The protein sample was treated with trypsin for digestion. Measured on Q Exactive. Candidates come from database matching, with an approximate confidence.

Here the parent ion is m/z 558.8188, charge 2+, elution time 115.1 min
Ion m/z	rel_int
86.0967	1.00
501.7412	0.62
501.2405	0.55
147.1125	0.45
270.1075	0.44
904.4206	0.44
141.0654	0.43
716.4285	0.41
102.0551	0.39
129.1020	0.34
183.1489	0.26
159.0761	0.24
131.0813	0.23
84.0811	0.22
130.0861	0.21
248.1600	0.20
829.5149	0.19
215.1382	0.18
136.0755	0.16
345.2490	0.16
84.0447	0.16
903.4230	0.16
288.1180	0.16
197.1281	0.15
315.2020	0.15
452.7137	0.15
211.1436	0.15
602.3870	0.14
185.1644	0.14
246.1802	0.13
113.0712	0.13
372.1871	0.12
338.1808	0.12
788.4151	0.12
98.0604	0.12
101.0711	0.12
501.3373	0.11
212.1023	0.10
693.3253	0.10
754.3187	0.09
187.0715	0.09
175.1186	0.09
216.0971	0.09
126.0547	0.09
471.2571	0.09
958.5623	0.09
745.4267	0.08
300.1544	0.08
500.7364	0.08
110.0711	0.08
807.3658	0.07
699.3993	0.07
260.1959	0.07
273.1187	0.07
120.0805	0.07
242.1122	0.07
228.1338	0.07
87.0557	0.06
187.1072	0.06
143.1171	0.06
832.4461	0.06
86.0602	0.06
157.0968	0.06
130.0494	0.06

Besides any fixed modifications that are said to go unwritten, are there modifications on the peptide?
No reportable modification.

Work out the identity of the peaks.
  147.1125 y1
  246.1802 y2
  345.2490 y3
  501.3373 y5
  602.3870 y6
  716.4285 y7
  829.5149 y8
  958.5623 y9
  159.0761 b2
  288.1180 b3
  129.1020 y1-H2O
  130.0861 y1-NH3
  699.3993 y7-NH3
  141.0654 b2-H2O
  270.1075 b3-H2O
  131.0813 a2
  273.1187 int. NTG
  372.1871 int. NTGV
  84.0447 imm E-H2O
  84.0811 imm K-NH3
  86.0967 imm L/I
  87.0557 imm N
  102.0551 imm E

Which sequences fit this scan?
GTEINTGVVVK 0.99

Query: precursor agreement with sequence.
The m/z calculates to 558.8166, so the error is +3.9 ppm.

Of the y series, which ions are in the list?
y1, y2, y3, y5, y6, y7, y8 and y9.

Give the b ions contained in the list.
b2 and b3.

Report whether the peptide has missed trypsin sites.
Count: 0.